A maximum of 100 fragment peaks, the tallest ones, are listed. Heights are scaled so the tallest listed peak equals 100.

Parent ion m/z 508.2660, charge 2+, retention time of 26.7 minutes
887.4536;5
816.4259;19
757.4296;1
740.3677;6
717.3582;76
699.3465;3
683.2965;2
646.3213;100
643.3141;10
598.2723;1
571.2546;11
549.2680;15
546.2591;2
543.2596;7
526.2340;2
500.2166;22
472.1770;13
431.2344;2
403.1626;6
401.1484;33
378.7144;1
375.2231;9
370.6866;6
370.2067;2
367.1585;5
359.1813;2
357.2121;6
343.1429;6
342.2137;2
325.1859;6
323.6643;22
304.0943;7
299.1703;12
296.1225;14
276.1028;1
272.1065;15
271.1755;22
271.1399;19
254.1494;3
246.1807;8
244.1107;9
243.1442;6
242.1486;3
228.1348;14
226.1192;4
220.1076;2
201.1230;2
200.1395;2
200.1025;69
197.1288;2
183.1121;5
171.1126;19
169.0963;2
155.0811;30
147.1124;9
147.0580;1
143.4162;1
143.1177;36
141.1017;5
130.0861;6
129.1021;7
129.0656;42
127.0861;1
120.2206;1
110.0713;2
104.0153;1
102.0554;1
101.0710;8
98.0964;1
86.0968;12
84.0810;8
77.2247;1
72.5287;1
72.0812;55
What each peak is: 72.0812 immonium V, 84.0810 immonium K-NH3, 101.0710 a2, 102.0554 immonium E, 129.0656 b2, 129.1021 y1-H2O, 130.0861 y1-NH3, 141.1017 internal-AP-CO, 143.1177 internal-AV-CO, 147.1124 y1, 169.0963 internal-AP, 171.1126 internal-AV, 200.1025 b3, 228.1348 internal-GAV, 242.1486 internal-AVA, 244.1107 internal-PC[Propionamide]-CO, 246.1807 y2, 271.1755 a4, 272.1065 internal-PC[Propionamide], 276.1028 internal-C[Propionamide]E-CO, 299.1703 b4, 304.0943 internal-C[Propionamide]E, 323.6643 y5^2, 342.2137 a5, 343.1429 internal-APC[Propionamide], 357.2121 y3-H2O, 359.1813 y6^2, 370.2067 b5, 375.2231 y3, 401.1484 internal-PC[Propionamide]E, 403.1626 internal-C[Propionamide]EV, 500.2166 internal-PC[Propionamide]EV, 549.2680 y4, 646.3213 y5, 699.3465 y6-H2O, 717.3582 y6, 816.4259 y7
Call: AGAVAPC[Propionamide]EVK (90%)
Modifications: propionamide on C7; Formula: C43H74N12O14S; Monoisotopic mass: 1014.5168 Da; Share of listed intensity explained: 78%; Bond coverage: 8 of 9; Protein match: 60S acidic ribosomal protein P0 (MEDL_26391, A0A8S3RZZ6); Residues: 113-122; Species: Mytilus edulis; Neutral mass: 1014.517 Da

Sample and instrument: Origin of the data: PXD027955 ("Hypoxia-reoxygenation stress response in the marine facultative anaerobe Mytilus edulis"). Sampled organism(s): Mytilus edulis. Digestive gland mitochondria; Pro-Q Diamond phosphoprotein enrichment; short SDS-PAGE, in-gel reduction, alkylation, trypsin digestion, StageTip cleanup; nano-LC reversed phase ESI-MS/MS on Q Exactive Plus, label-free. The sample: material: digestive gland mitochondria; extract: phosphoprotein enrichment; treatment: hypoxia-reoxygenation (10 min anoxia, 15 min reoxygenation). The protease used was trypsin.